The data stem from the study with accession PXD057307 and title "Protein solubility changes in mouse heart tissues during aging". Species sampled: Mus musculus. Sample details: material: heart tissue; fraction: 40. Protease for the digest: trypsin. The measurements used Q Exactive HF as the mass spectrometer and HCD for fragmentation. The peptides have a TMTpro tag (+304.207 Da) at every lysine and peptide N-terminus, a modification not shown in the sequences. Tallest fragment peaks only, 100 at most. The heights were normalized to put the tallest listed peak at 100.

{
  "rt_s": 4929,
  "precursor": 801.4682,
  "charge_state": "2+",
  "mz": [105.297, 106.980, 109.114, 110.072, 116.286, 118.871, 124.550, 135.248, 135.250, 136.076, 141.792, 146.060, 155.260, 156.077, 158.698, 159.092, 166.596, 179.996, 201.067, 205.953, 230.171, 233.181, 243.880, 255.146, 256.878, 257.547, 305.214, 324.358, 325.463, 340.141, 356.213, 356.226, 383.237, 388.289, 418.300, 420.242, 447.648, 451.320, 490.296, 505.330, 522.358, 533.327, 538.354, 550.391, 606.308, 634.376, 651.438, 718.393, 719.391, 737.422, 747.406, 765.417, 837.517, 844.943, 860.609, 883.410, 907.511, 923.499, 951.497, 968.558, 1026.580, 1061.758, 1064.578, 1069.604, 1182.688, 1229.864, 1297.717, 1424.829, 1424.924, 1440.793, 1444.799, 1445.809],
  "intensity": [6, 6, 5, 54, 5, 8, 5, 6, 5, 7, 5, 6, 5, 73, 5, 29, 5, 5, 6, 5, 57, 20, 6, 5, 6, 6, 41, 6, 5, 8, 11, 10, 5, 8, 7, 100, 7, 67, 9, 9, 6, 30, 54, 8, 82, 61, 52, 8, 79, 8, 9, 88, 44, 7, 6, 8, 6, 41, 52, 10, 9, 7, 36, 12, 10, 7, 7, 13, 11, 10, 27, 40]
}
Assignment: DITMWLSK (0.99)
Chemical formula: C61[13C]14H122N12[15N]4O19S | Theoretical neutral mass: 1600.9144 Da | Error: +4.6 ppm | Bond coverage: 7 of 7 | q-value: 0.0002 | Observed mass: 1600.922 Da | Order taken from the database: none
Fragment assignments: 451.320 = y1, 538.354 = y2, 651.438 = y3, 837.517 = y4, 968.558 = y5, 1069.604 = y6, 1182.688 = y7, 420.242 = b1, 533.327 = b2, 634.376 = b3, 765.417 = b4, 951.497 = b5, 1064.578 = b6, 747.406 = b4-H2O, 505.330 = a2, 737.422 = a4, 923.499 = a5, 159.092 = imm. W, 305.214 = intact tag